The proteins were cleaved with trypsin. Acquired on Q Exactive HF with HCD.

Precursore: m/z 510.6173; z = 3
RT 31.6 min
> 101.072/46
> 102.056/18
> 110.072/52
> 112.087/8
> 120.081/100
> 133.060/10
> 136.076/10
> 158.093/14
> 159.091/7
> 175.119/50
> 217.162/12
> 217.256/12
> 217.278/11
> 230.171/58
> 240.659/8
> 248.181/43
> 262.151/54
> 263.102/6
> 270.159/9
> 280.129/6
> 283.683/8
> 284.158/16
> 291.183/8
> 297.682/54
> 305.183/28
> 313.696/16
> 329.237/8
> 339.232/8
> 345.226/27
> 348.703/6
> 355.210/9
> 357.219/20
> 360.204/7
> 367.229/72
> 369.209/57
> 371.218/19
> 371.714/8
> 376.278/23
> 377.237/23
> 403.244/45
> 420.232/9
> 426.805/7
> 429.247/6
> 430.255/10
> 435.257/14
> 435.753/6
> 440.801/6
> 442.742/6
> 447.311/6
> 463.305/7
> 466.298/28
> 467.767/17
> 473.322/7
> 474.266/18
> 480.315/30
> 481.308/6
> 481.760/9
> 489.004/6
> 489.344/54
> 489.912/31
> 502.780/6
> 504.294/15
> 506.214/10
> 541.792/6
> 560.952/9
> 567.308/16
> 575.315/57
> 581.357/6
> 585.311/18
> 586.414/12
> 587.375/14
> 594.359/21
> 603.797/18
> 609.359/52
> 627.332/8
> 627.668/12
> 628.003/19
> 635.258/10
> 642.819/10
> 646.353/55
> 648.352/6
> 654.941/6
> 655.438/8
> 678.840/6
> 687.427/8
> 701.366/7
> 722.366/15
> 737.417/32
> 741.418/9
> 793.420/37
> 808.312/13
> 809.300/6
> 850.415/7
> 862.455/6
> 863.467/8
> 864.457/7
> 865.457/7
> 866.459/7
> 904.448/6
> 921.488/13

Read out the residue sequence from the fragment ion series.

Precursor neutral mass is 1528.830 Da (m/z 510.6173, charge state 3+).

Reading from the C-terminal end, the y series starts at water plus a proton (19.018):
y1 175.119: +156.101 = R
y3 345.226: +170.107 = perhaps A + V, or G + L/I (order unknown)
y4 474.266: +129.040 = E
y5 575.315: +101.049 = T
y6 646.353: +71.038 = A
y7 793.420: +147.067 = F
y8 921.488: +128.068 = Q
From the last y ion to the whole peptide (MH+): 608.35 = unidentified residues

Beginning at a proton (1.007), read the b ions from the N-terminus:
b1 367.229: +366.222 = H with the terminal +229.16
b2 480.315: +113.086 = L/I
b3 609.359: +129.044 = E
b4 737.417: +128.058 = Q

Sequence with mass gaps: [+229.1629]-HLEQFATE[gap 170.107]R. Read L as L or I.

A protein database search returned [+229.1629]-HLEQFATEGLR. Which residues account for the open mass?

The gap of 170.107 is GL, calculated 170.106.
Whole peptide: calculated 1528.820 Da, measured 1528.830.

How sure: 99%
Fragment assignments: 175.119 (y1); 345.226 (y3); 474.266 (y4); 575.315 (y5); 646.353 (y6); 793.420 (y7); 921.488 (y8); 367.229 (b1); 480.315 (b2); 240.659 (b2(2+)); 609.359 (b3); 305.183 (b3(2+)); 737.417 (b4); 369.209 (b4(2+)); 442.742 (b5(2+)); 158.093 (y1-NH3); 904.448 (y8-NH3); 360.204 (b4-H2O(2+)); 339.232 (a1); 581.357 (a3); 101.072 (imm Q); 102.056 (imm E); 110.072 (imm H); 112.087 (imm R-NH3); 120.081 (imm F); 230.171 (cleaved tag)